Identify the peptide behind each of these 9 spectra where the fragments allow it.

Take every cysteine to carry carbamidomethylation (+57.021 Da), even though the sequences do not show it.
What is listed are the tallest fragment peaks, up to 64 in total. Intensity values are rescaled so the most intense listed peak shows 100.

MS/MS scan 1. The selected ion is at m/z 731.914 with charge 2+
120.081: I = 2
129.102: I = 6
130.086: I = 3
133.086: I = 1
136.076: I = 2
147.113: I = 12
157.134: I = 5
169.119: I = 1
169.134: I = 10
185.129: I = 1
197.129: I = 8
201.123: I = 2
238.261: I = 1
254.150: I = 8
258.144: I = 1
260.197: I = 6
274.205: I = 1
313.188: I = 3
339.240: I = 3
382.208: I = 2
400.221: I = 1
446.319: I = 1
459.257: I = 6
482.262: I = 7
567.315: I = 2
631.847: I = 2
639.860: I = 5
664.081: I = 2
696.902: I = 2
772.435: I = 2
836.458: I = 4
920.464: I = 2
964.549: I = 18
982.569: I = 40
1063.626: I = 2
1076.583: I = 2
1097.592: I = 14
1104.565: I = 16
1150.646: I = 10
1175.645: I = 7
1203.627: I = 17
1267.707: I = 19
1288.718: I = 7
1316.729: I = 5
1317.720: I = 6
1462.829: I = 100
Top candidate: unidentified
Measured neutral mass: 1461.813 Da

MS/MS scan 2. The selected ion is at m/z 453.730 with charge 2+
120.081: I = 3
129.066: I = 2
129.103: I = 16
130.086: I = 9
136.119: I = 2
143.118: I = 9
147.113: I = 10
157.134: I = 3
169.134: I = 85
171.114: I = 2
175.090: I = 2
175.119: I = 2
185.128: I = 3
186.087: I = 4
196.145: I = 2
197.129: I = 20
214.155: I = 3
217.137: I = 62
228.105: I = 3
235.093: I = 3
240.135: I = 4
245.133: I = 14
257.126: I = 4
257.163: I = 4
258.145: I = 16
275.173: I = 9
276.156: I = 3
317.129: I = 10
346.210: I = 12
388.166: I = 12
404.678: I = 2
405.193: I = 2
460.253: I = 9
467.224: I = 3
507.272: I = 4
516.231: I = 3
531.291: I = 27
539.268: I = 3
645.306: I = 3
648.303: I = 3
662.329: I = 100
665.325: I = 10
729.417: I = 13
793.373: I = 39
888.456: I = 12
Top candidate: LMMANAQK (almost certain)
Monoisotopic mass: 905.4463 Da
Explained intensity: 64%
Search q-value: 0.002
Measured neutral mass: 905.445 Da
Fragment matches:
y1 +K: 147.113
y2 +Q: 275.173
y3 +A: 346.210
y4 +N: 460.253
y5 +A: 531.291
y6 +M: 662.329
y7 +M: 793.373
b2 +LM: 245.133
y1-H2O: 129.103
y1-NH3: 130.086
y2-H2O: 257.163
y2-NH3: 258.145
y6-NH3: 645.306
a2: 217.137
int(AN): 186.087
int(ANA): 257.126
int(MAN): 317.129
int(MANA): 388.166

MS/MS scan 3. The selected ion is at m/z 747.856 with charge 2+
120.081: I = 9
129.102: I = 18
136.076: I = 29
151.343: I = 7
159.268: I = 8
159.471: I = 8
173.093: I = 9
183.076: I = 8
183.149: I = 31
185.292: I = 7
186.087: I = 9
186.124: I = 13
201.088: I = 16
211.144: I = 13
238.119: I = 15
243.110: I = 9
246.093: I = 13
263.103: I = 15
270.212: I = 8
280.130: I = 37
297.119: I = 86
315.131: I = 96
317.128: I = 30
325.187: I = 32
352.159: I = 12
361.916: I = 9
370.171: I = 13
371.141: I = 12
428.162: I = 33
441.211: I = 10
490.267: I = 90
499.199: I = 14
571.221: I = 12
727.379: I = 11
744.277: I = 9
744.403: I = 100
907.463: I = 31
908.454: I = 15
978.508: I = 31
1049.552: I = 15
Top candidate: unassigned
Measured neutral mass: 1493.697 Da

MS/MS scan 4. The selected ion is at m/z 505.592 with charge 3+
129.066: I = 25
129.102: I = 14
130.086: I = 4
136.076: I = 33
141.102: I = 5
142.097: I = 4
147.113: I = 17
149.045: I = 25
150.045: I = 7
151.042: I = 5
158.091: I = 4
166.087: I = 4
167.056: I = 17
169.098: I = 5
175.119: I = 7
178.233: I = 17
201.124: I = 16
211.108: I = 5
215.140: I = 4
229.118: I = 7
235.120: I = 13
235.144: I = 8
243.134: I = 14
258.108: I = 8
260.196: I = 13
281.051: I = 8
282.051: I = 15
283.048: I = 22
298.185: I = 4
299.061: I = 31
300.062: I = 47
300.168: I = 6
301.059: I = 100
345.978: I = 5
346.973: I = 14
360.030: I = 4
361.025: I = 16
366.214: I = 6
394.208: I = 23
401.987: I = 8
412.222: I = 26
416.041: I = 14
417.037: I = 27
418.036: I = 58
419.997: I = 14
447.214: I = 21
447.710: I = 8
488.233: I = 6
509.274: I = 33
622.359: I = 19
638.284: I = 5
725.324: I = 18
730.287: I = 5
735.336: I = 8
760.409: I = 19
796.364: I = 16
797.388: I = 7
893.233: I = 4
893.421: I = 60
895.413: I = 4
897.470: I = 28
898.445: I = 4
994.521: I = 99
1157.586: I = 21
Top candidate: KPADPIPAYDNWK (highly likely)
Monoisotopic mass: 1513.7565 Da
Explained intensity: 25%
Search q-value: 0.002
Measured neutral mass: 1513.754 Da
Fragment matches:
y1 +K: 147.113
y5: 725.324
y6 +A: 796.364
y7 +P: 893.421
y7++: 447.214
b4: 412.222
b5 +P: 509.274
b6 +I: 622.359
y1-H2O: 129.102
y1-NH3: 130.086
b4-H2O: 394.208
Imm-Y: 136.076

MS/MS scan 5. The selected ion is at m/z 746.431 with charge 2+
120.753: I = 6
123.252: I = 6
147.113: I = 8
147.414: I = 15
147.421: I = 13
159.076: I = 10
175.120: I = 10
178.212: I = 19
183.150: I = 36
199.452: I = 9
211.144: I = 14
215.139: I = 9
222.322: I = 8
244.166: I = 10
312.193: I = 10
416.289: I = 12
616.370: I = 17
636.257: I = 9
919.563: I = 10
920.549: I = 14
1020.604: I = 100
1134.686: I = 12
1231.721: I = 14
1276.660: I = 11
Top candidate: unidentified
Measured neutral mass: 1490.847 Da

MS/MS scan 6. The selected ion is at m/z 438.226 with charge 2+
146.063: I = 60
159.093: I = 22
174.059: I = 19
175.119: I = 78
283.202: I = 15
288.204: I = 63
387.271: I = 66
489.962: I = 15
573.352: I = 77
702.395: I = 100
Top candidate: [Acetyl]-MAPM[Oxidation]VLR (about even)
Measured neutral mass: 874.437 Da
Fragment matches:
y1 +R: 175.119
y2 +L: 288.204
y3 +V: 387.271
y6 +APM[Oxidation]: 702.395
b1 +[Acetyl]-M: 174.059
a1: 146.063

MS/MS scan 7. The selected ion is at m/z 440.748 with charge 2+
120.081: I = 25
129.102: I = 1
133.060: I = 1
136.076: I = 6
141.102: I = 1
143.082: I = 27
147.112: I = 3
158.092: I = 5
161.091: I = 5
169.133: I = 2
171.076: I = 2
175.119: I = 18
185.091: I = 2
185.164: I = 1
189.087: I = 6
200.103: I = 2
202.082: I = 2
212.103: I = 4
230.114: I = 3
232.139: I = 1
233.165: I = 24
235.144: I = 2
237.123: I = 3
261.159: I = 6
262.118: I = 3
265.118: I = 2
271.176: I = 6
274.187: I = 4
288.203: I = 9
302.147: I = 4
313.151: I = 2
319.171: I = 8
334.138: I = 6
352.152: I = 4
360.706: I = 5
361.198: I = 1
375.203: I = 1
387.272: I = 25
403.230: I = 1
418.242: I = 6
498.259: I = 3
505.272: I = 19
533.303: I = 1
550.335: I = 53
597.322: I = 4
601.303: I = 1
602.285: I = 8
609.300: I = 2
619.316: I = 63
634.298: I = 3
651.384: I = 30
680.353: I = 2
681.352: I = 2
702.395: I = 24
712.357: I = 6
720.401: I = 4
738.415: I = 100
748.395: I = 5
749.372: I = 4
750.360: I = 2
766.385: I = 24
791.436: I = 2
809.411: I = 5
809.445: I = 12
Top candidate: AASTYVLR (almost certain)
Monoisotopic mass: 879.4814 Da
Explained intensity: 55%
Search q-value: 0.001
Measured neutral mass: 879.481 Da
Fragment matches:
y1 +R: 175.119
y2 +L: 288.203
y3 +V: 387.272
y4 +Y: 550.335
y5 +T: 651.384
y6 +S: 738.415
y7 +A: 809.445
b2 +AA: 143.082
b3 +S: 230.114
y1-NH3: 158.092
y2-NH3: 271.176
y4-NH3: 533.303
y6-H2O: 720.401
y6-H2O++: 360.706
y6-NH3++: 361.198
y7-H2O: 791.436
b3-H2O: 212.103
b4-H2O: 313.151
int(ST-CO): 161.091
int(ST-H2O): 171.076
int(ST): 189.087
int(TY-CO): 237.123
int(TY): 265.118
int(STY-H2O): 334.138
int(STY): 352.152
Imm-Y: 136.076

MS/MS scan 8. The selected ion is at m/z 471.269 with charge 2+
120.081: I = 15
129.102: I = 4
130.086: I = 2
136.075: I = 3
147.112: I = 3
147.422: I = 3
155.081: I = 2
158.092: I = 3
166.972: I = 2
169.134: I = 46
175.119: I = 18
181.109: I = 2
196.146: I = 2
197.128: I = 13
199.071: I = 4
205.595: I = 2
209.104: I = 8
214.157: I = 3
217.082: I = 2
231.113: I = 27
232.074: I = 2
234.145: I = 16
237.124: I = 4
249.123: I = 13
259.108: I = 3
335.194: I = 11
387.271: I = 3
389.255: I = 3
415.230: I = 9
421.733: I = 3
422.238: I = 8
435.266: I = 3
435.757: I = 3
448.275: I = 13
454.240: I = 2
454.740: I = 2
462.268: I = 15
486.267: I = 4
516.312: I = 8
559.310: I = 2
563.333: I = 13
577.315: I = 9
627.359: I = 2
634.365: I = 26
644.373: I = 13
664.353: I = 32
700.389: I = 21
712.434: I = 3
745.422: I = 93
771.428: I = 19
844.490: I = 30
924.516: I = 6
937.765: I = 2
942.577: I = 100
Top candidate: unknown
Measured neutral mass: 940.523 Da

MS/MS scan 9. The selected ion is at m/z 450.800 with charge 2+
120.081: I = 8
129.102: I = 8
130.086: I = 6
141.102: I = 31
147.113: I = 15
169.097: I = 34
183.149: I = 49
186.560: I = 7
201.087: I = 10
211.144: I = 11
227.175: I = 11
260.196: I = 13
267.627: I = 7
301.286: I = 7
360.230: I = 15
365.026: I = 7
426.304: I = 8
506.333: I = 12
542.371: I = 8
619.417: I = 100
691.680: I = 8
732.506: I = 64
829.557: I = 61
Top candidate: APILVFLK (almost certain)
Monoisotopic mass: 899.5844 Da
Explained intensity: 88%
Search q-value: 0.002
Measured neutral mass: 899.585 Da
Fragment matches:
y1 +K: 147.113
y2 +L: 260.196
y4 +VF: 506.333
y5 +L: 619.417
y6 +I: 732.506
y7 +P: 829.557
b2 +AP: 169.097
y1-H2O: 129.102
y1-NH3: 130.086
a2: 141.102
int(PI-CO): 183.149
int(PI): 211.144
int(IL): 227.175
int(LVF): 360.230
Imm-F: 120.081

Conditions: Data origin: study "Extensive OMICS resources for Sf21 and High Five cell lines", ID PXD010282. The study's record names Spodoptera frugiperda and Trichoplusia ni. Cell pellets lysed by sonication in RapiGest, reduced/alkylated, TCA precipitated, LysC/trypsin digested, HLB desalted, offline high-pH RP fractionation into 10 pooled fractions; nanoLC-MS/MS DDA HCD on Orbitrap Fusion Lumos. Protein cleavage by trypsin. Fragment m/z values are singly charged equivalents where a charge could be assigned, and as recorded otherwise.